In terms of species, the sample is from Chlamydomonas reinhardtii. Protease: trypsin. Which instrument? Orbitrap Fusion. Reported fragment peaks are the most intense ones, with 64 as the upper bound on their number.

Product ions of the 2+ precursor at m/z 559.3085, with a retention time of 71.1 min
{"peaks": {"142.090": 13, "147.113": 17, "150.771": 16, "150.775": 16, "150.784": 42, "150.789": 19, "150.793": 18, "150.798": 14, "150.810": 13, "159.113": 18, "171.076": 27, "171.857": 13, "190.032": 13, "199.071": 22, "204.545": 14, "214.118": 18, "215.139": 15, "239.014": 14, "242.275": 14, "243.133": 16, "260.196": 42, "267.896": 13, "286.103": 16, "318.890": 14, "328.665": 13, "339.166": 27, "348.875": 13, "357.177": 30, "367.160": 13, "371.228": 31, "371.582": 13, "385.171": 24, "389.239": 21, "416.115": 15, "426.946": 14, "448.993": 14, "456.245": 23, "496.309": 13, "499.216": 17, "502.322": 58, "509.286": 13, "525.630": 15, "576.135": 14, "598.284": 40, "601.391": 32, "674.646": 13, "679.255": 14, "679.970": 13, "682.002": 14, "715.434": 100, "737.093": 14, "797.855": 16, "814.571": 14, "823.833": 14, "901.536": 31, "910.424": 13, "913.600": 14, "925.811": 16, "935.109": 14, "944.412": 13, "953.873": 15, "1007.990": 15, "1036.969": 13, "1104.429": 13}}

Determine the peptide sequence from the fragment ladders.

The precursor at m/z 559.3085, charge 2+, has a neutral mass of 1116.602 Da.

y ladder, read from the C-terminal end, beginning with water plus a proton (19.018):
y1 147.113: +128.095 = K
y2 260.196: +113.083 = L/I
y3 389.239: +129.043 = E
y4 502.322: +113.083 = L/I
y5 601.391: +99.069 = V
y6 715.434: +114.043 = N
y8 901.536: +186.102 = perhaps S + V (order unknown)
End of the y ladder to MH+: 216.07 = perhaps C + L/I, or D + T, or E + S (order unknown)

Combined: (216.07 Da)(186.102 Da)NVLELK. These steps give only the mass of each gap. L = Leu or Ile.

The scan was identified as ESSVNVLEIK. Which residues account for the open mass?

The gap of 216.07 is ES, calculated 216.075.
The gap of 186.102 is SV, calculated 186.100.
The peptide's calculated mass is 1116.603 Da.

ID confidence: 0.99
Annotated peaks: y1 147.113, b2-H2O 199.071, y2 260.196, b3-H2O 286.103, y3-H2O 371.228, b4-H2O 385.171, y3 389.239, int. NVLE 456.245, b5-H2O 499.216, y4 502.322, b6-H2O 598.284, y5 601.391, y6 715.434, y8 901.536